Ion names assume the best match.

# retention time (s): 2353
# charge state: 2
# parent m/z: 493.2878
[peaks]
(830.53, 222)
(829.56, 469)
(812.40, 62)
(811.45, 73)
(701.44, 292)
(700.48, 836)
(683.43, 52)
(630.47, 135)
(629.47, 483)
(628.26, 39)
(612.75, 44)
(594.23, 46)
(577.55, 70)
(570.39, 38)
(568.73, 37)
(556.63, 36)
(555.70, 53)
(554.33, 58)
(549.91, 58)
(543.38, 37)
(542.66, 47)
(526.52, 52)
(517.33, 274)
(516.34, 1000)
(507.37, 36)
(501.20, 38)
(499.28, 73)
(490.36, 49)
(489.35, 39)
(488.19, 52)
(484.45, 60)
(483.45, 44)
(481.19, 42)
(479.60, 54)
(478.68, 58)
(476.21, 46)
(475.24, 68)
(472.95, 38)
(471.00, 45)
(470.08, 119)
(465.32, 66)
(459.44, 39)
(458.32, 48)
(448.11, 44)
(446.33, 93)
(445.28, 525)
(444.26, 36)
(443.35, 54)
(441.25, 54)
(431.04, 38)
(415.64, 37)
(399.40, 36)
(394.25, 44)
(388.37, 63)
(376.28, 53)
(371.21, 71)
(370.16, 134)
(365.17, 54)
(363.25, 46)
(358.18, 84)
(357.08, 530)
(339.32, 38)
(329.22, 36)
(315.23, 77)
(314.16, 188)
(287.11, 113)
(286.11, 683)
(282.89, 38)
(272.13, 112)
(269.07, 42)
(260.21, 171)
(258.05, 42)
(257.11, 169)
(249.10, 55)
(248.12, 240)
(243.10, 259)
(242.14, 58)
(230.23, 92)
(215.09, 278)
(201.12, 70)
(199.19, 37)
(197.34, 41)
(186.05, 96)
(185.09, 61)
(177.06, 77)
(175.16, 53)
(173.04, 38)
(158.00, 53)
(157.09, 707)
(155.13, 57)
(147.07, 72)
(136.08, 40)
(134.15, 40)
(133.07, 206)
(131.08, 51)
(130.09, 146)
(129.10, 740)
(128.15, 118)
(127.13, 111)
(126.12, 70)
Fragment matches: 129.10 is y1-H2O, 147.07 is y1, 243.10 is y2-NH3, 260.21 is y2, 269.07 is b2-NH3, 286.11 is b2, 357.08 is y3, 358.18 is y3 13C, 370.16 is b3-NH3, 499.28 is b4-NH3, 516.34 is b4, 517.33 is b4 13C, 629.47 is b5, 630.47 is b5 13C, 700.48 is y6, 701.44 is y6 13C
Match: ERTELPLK (0.25) or REAGRLQR (0.15)
Observed mass: 984.561 Da

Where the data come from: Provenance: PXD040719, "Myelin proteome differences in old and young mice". Taxon: Mus musculus. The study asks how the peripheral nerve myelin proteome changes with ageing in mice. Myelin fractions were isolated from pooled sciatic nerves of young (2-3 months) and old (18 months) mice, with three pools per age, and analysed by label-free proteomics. Experimental condition: strain: C57BL/6J; material: sciatic nerve myelin fraction (pooled nerves); extract: myelin isolated by sucrose gradient ultracentrifugation. Proteolysis was carried out with trypsin. The fragmentation method was HCD, and the measurements were made on Orbitrap Fusion Lumos. Fragment tolerance: 0.5 m/z.